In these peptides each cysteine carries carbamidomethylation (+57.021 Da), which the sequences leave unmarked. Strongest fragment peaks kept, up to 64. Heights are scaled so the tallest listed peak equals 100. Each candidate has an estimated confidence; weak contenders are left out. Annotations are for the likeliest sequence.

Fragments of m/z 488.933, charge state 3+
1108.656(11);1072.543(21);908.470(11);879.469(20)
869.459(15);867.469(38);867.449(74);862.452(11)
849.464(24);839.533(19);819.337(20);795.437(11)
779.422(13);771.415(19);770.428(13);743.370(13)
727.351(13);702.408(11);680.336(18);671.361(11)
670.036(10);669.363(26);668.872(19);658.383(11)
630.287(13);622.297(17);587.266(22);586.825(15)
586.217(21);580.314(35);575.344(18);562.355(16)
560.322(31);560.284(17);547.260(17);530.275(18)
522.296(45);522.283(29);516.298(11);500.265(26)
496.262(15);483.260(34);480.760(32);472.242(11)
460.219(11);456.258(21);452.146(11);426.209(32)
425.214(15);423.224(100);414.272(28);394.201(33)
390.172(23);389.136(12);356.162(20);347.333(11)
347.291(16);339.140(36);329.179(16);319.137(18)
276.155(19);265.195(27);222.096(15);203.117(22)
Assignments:
276.155	y2
423.224	y3
522.296	y4
669.363	y5
770.428	y6
867.469	y7
1108.656	y9
668.872	y11(2+)
849.464	y7-18
339.140	b3-18
580.314	b5-18
779.422	b7-17
483.260	precursor-17(3+)
Suggested sequence: QNNIKPTFVFEK
Conf.: 99%
Mods: none | Formula: C68H105N17O19 | Calculated monoisotopic mass: 1463.7773 Da | Share of listed intensity explained: 30% | Protein match: Elongation factor 2 (NEF87_001175, A0ABY6HN09) | Protein positions: 223-234 | Organism: Candidatus Lokiarchaeum | Observed mass: 1463.777 Da | Stretches of unproven order: I4-K5, E11-K12

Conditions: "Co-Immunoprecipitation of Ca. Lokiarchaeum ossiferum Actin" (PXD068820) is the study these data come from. Organism(s): Candidatus Lokiarchaeum ossiferum. Proteins were cut into peptides with trypsin. Tandem mass spectra were obtained on timsTOF HT.